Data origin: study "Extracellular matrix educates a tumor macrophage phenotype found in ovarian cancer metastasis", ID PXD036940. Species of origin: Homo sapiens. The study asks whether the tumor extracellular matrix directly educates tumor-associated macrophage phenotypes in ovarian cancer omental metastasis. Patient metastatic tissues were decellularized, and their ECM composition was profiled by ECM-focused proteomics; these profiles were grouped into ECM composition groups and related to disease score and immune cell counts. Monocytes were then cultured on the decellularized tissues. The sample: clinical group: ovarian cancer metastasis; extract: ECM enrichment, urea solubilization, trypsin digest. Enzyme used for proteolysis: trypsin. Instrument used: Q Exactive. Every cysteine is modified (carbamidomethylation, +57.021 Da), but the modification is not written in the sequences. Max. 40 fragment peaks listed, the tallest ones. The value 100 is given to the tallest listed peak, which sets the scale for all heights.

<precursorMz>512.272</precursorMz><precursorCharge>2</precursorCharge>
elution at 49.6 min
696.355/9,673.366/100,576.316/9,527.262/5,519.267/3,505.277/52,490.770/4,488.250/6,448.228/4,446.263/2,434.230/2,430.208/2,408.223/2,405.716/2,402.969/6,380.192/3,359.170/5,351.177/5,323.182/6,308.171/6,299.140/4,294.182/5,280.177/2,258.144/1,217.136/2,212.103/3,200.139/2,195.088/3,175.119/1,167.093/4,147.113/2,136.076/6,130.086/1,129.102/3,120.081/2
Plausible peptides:
  [Carbamyl]-IGHPAPNFK (85%)
Molecular formula: C47H70N14O12; Explained intensity: 83%; Cleavages seen: 8 of 8; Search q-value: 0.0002; Protein match: Peroxiredoxin-1 (PRDX1, Q06830); Protein positions: 8-16; Order not fixed by the main ion series: none
Labelled peaks:
696.355/9 (?),673.366/100 (y6),576.316/9 (y5),527.262/5 (internal-PAPNF),519.267/3 (b5),505.277/52 (y4),490.770/4 (?),488.250/6 (y4-NH3),448.228/4 (b4),446.263/2 (?),434.230/2 (y8++),430.208/2 (internal-APNF),408.223/2 (y3),405.716/2 (y7++),402.969/6 (?),380.192/3 (internal-PAPN),359.170/5 (internal-PNF),351.177/5 (b3),323.182/6 (a3),308.171/6 (?),299.140/4 (?),294.182/5 (y2),280.177/2 (?),258.144/1 (?),217.136/2 (?),212.103/3 (internal-PN),200.139/2 (?),195.088/3 (internal-GH),175.119/1 (?),167.093/4 (internal-GH-CO),147.113/2 (y1),136.076/6 (?),130.086/1 (y1-NH3),129.102/3 (a1),120.081/2 (Imm-F)